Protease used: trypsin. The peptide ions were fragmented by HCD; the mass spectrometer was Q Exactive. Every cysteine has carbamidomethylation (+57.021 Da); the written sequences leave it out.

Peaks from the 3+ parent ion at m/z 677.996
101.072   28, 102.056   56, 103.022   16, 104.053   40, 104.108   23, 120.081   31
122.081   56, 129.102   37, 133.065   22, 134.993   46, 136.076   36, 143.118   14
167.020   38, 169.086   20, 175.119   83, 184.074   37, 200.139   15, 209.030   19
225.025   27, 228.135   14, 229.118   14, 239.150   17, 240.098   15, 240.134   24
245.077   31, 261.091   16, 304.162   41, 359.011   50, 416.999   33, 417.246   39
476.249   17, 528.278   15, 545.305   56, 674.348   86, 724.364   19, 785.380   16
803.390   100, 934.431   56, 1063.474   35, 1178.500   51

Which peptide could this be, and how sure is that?
QKLEQNLDEMEEQLER, very high, 99%

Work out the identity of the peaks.
y1 175.119, y2 304.162, y3 417.246, y4 545.305, y5 674.348, y6 803.390, y7 934.431, y8 1063.474, y9 1178.500, y4-NH3 528.278, y6-H2O 785.380, b2-H2O 239.150, b2-NH3 240.134, b6-NH3 724.364, b8-H2O^2 476.249, a1 101.072, int(NL-CO) 200.139, int(NL) 228.135, int(LD) 229.118, int(DE) 245.077, int(EM) 261.091, E immonium 102.056, M immonium 104.053